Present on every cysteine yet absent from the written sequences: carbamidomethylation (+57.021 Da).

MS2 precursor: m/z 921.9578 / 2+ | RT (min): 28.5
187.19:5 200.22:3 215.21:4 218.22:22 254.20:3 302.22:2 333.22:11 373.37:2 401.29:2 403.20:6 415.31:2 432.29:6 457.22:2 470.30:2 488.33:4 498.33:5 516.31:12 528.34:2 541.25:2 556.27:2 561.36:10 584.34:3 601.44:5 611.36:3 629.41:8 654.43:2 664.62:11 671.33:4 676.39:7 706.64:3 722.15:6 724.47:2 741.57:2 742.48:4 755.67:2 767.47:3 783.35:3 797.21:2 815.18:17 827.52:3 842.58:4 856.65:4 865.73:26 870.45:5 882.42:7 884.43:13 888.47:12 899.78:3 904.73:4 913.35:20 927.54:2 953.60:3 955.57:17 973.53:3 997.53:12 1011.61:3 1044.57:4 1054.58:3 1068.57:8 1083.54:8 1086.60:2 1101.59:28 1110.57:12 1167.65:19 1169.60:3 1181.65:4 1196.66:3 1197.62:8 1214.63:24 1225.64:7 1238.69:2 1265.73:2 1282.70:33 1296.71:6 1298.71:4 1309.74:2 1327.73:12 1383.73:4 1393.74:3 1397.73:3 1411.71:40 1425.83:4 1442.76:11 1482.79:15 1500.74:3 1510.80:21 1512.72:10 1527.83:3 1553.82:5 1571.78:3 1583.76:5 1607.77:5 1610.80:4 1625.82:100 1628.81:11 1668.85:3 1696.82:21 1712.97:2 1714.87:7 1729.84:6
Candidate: ITGEDIIGRPDDEVDAK, probability 99%
Modified residues: none; Mass error: +0.2 ppm; Explained intensity: 74%; Backbone bonds with an ion: 15 of 16; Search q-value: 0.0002; Precursor neutral mass: 1841.901 Da; Residues the ladder does not order: P10-D11
Assignments:
y2+: 218.22
y3+: 333.22
y4+: 432.29
y5+: 561.36
y6+: 676.39
y8+: 888.47
y9+: 1044.57
y10+: 1101.59
y11+: 1214.63
y12+: 1327.73
y12++: 664.62
y13+: 1442.76
y14+: 1571.78
y15+: 1628.81
y15++: 815.18
y16+: 1729.84
y16++: 865.73
b2+: 215.21
b4+: 401.29
b5+: 516.31
b6+: 629.41
b7+: 742.48
b9+: 955.57
b11+: 1167.65
b12+: 1282.70
b13+: 1411.71
b14+: 1510.80
b15+: 1625.82
b16+: 1696.82
y2-H2O+: 200.22
y4-NH3+: 415.31
y8-H2O+: 870.45
y10-H2O+: 1083.54
y11-H2O+: 1196.66
y11-NH3+: 1197.62
y12-H2O+: 1309.74
y13-NH3+: 1425.83
y14-H2O+: 1553.82
y15-H2O+: 1610.80
b3-H2O+: 254.20
b5-H2O+: 498.33
b6-H2O+: 611.36
b7-H2O+: 724.47
b12-NH3+: 1265.73
b13-H2O+: 1393.74
b15-H2O+: 1607.77
a2+: 187.19
a5+: 488.33
a6+: 601.44
a9+: 927.54
a13+: 1383.73
a14+: 1482.79
a16+: 1668.85

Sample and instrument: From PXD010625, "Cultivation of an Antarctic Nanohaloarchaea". Sample conditions: run type: fraction series; organism: Candidatus Nanohaloarchaeum antarcticus with Halorubrum lacusprofundi (enrichment co-culture); material: cells (whole cell protein extract); extract: SDS-PAGE gel slice, in-gel trypsin digest; fraction: gel slice below 52 kDa. Proteins were subjected to digestion with trypsin. Measurements were performed with Orbitrap Fusion Lumos as the instrument. Fragments were measured at unit resolution, so match them within 0.5 m/z.